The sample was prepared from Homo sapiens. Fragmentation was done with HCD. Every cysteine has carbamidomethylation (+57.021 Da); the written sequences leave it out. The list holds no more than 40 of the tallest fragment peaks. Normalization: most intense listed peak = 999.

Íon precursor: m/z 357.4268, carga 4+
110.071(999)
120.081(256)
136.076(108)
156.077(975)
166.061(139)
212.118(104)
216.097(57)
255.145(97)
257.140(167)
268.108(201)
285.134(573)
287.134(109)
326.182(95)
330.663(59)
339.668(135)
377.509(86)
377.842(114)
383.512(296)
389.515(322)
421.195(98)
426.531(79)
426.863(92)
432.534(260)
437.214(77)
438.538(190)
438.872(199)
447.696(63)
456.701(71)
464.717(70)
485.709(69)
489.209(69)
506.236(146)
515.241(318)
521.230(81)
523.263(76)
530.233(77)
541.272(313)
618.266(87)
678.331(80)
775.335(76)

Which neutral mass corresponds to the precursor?
First m/z − 1.00728, then × 4: 1425.678 Da.

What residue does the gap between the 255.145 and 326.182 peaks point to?
The gap is 71.037, which matches alanine (A), residue mass 71.037.

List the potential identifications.
LFHTSYHSQAVH - almost certain

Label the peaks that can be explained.
H immonium 110.07; F immonium 120.08; Y immonium 136.08; y1 156.08; internal SQ 216.10; y2 255.15; internal FH-28 257.14; internal FH 285.13; internal SQA 287.13; y3 326.18; y6-18^2+ 330.66; y6^2+ 339.67; y10^3+ 389.52; y4-17 437.21; y11^3+ 438.54; y11^3+ 13C 438.87; y8^2+ 464.72; internal HTSY 489.21; y9-18^2+ 506.24; y9^2+ 515.24; y5-18 523.26; y5 541.27; y6 678.33